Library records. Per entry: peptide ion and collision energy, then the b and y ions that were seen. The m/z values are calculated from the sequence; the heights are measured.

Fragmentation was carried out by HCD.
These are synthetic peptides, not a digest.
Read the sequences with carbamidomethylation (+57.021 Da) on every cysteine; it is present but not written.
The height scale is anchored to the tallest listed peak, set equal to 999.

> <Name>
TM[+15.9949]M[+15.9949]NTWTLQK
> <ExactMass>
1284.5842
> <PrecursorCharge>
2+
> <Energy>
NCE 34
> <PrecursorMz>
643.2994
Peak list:
147.113 / 999 "y1"
249.090 / 875 "b2"
275.171 / 452 "y2"
388.255 / 542 "y3"
396.126 / 140 "b3"
489.303 / 715 "y4"
510.169 / 147 "b4"
592.776 / 80 "y9^2+"
675.382 / 452 "y5"
776.430 / 304 "y6"
890.473 / 542 "y7"
1037.508 / 667 "y8"
END

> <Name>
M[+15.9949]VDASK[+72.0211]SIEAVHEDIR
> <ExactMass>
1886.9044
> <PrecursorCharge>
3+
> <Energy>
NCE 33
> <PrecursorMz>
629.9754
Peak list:
175.119 / 293 "y1"
247.111 / 192 "b2"
288.203 / 999 "y2"
335.169 / 118 "y5^2+"
362.138 / 207 "b3"
384.704 / 20 "y6^2+"
403.230 / 89 "y3"
404.181 / 17 "b7^2+"
420.222 / 42 "y7^2+"
433.175 / 57 "b4"
484.743 / 56 "y8^2+"
520.207 / 20 "b5"
532.273 / 166 "y4"
541.285 / 48 "y9^2+"
584.801 / 90 "y10^2+"
669.331 / 481 "y5"
684.859 / 95 "y11^2+"
720.323 / 20 "b6"
728.376 / 99 "y12^2+"
743.348 / 19 "b13^2+"
763.894 / 69 "y13^2+"
768.400 / 189 "y6"
821.408 / 113 "y14^2+"
839.437 / 362 "y7"
870.942 / 33 "y15^2+"
968.480 / 494 "y8"
1081.564 / 232 "y9"
1168.596 / 488 "y10"
1368.712 / 59 "y11"
END

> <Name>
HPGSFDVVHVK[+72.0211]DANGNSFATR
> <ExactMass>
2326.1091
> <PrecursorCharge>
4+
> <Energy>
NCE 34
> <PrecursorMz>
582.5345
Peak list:
175.119 / 226 "y1"
235.119 / 519 "b2"
247.640 / 34 "y4^2+"
276.167 / 207 "y2"
291.156 / 10 "y5^2+"
292.140 / 6 "b3"
347.204 / 999 "y3"
379.172 / 17 "b4"
420.206 / 27 "b8^2+"
425.888 / 5 "b11^3+"
451.225 / 7 "y12^3+"
464.230 / 15 "b12^3+"
487.909 / 5 "b13^3+"
488.735 / 141 "b9^2+"
494.272 / 488 "y4"
526.241 / 17 "b5"
538.270 / 54 "b10^2+"
544.930 / 17 "b15^3+"
581.304 / 470 "y5"
582.945 / 7 "b16^3+"
611.955 / 6 "b17^3+"
638.328 / 92 "b11^2+"
641.268 / 84 "b6"
650.322 / 5 "y17^3+"
679.333 / 15 "y18^3+"
695.347 / 99 "y6"
695.841 / 213 "b12^2+"
731.360 / 140 "b13^2+"
740.336 / 68 "b7"
752.369 / 77 "y7"
788.381 / 43 "b14^2+"
816.892 / 68 "b15^2+"
839.405 / 171 "b8"
866.411 / 32 "y8"
873.913 / 6 "b16^2+"
976.464 / 46 "b9"
1075.532 / 54 "b10"
END

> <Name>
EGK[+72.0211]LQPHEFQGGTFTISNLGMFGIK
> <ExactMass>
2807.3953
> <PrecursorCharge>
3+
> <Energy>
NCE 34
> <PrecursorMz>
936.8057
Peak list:
147.113 / 519 "y1"
317.218 / 220 "y3"
387.187 / 999 "b3"
464.287 / 233 "y4"
500.271 / 205 "b4"
652.349 / 326 "y6"
662.320 / 838 "b11^2+"
765.433 / 170 "y7"
879.476 / 207 "y8"
966.508 / 767 "y9"
1079.592 / 281 "y10"
1138.553 / 146 "b9"
1180.639 / 275 "y11"
END

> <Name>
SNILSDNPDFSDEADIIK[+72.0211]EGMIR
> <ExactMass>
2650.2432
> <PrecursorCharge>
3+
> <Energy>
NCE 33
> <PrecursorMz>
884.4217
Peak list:
175.119 / 555 "y1"
202.082 / 736 "b2"
288.203 / 183 "y2"
315.166 / 588 "b3"
419.243 / 93 "y3"
428.250 / 122 "b4"
476.265 / 572 "y4"
605.308 / 593 "y5"
744.352 / 159 "b7"
805.424 / 999 "y6"
918.508 / 649 "y7"
1031.592 / 230 "y8"
1146.619 / 313 "y9"
1217.656 / 182 "y10"
END